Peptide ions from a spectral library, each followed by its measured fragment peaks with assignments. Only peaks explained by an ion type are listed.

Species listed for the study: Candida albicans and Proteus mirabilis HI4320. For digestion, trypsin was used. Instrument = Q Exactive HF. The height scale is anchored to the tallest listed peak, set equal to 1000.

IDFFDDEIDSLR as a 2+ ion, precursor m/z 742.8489
120.081(1000)[imm(F)] 175.119(155)[y1] 201.124(85)[a2] 229.120(192)[b2] 235.107(82)[int. DF-CO] 243.135(53)[int. EI]
263.103(53)[int. DF] 375.235(231)[y3] 603.348(58)[y5] 732.390(117)[y6] 847.425(112)[y7] 962.440(203)[y8]
1109.517(104)[y9] 1256.582(75)[y10]
How sure: confident, 99%

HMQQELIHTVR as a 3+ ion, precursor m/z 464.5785
158.092(170)[y1-NH3] 175.119(1000)[y1] 241.111(149)[a2] 269.106(399)[b2] 274.187(225)[y2] 375.233(750)[y3]
379.154(372)[b3-H2O] 397.167(154)[b3] 434.261(297)[y7++] 495.263(157)[y4-NH3] 512.296(924)[y4] 525.223(248)[b4]
625.376(498)[y5] 654.263(456)[b5] 738.461(186)[y6] 995.558(168)[y8]
How sure: confident, 99%

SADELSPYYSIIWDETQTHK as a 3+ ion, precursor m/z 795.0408
129.102(256)[y1-H2O] 131.081(938)[a2] 136.076(1000)[imm(Y)] 147.113(114)[y1] 157.097(218)[int. SP-CO] 159.076(607)[b2]
159.092(406)[imm(W)] 173.129(106)[int. LS-CO] 185.092(199)[int. SP] 187.071(124)[int. AD] 201.123(178)[int. LS] 215.139(167)[int. EL-CO]
217.082(269)[int. DE-CO] 233.128(627)[int. PY-CO] 239.114(147)[int. TH] 243.134(105)[int. EL] 245.076(869)[int. DE] 251.104(98)[int. YS]
261.123(693)[int. PY] 266.161(225)[y2-H2O] 274.103(670)[b3] 284.166(344)[y2] 302.116(103)[int. WD] 316.114(121)[int. ADE]
330.146(108)[int. SPY-H2O] 348.155(249)[int. SPY] 358.161(203)[int. DEL] 385.134(116)[b4-H2O] 385.218(220)[y3] 403.146(212)[b4]
424.185(281)[int. PYY] 511.220(265)[int. SPYY] 513.281(106)[y4] 596.313(96)[y5-H2O] 614.324(252)[y5] 725.346(116)[y6-H2O]
743.365(220)[y6] 858.393(398)[y7] 1044.475(632)[y8] 1139.541(101)[y9-H2O] 1157.560(323)[y9] 1158.570(325)[y9 iso1]
1357.668(212)[y11]
How sure: confident, 99%

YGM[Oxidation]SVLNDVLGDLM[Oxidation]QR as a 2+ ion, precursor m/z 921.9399
136.076(785)[imm(Y)] 175.119(1000)[y1] 221.092(350)[b2] 368.128(623)[b3] 437.149(497)[b4-H2O] 499.299(842)[y4-CH4SO]
563.294(617)[y4] 671.347(547)[y6-CH4SO] 735.340(535)[y6] 784.429(840)[y7-CH4SO] 848.428(593)[y7] 883.497(687)[y8-CH4SO]
947.497(454)[y8] 1112.562(743)[y10-CH4SO] 1289.659(675)[y11]
How sure: confident, 99%

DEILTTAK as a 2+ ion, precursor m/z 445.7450
129.102(553)[y1-H2O] 130.087(247)[y1-NH3] 147.113(358)[y1] 173.093(34)[int. TA] 187.145(51)[int. LT-CO] 197.129(103)[int. LT-H2O]
199.181(125)[int. IL-CO] 200.140(98)[y2-H2O] 201.123(47)[y2-NH3] 215.140(87)[int. LT] 217.082(1000)[a2] 218.150(351)[y2]
227.176(136)[int. IL] 245.077(500)[b2] 301.188(76)[y3-H2O] 310.213(49)[int. ILT-H2O] 319.199(314)[y3] 328.223(49)[int. ILT]
358.164(37)[b3] 387.223(42)[int. LTTA] 402.238(47)[y4-H2O] 420.246(406)[y4] 515.322(95)[y5-H2O] 533.329(366)[y5]
646.414(198)[y6]
How sure: confident, 99%